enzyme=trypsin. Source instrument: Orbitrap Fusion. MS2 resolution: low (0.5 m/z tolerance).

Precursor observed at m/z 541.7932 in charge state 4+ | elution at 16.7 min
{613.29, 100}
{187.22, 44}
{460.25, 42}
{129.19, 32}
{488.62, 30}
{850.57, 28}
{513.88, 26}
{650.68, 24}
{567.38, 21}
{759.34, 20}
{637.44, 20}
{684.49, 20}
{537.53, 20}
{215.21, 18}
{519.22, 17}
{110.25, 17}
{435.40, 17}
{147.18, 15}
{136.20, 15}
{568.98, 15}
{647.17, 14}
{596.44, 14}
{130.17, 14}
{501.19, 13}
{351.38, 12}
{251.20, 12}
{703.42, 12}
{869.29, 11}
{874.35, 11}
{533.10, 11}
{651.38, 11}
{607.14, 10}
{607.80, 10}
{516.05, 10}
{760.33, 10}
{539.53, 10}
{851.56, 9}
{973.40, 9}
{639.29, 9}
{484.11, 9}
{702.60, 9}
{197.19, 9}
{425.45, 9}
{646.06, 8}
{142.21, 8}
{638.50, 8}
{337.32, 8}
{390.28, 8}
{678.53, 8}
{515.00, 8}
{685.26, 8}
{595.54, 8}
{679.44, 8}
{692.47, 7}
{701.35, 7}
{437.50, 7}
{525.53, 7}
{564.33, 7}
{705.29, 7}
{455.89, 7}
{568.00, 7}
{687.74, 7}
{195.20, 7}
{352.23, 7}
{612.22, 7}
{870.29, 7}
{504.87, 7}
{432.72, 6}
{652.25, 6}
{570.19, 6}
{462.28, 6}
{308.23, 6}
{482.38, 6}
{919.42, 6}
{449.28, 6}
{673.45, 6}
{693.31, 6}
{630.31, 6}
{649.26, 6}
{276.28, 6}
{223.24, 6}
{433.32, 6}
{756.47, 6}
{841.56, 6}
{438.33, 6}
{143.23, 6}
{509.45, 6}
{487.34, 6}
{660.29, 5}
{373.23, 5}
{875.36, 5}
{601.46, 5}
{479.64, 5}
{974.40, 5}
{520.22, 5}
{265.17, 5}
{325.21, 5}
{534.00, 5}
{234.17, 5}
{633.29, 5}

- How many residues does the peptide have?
  18 amino acid residues.

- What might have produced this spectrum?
  LTLHGLQQHYVNLKENEK
Conf.: 99%

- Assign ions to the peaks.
  147.18: y1, 276.28: y2, 390.28: y3, 519.22: y4, 647.17: y5, 874.35: y7, 973.40: y8, 568.98: y9²⁺, 701.35: y11²⁺, 850.57: y14²⁺, 613.29: y15³⁺, 684.49: y17³⁺, 215.21: b2, 596.44: b10²⁺, 646.06: b11²⁺, 759.34: b13²⁺, 129.19: y1-H2O, 197.19: b2-H2O, 187.22: a2, 537.53: prec-H2O⁴⁺, 110.25: imm. H, 136.20: imm. Y, 520.22: y4 M+1, 875.36: y7 M+1, 974.40: y8 M+1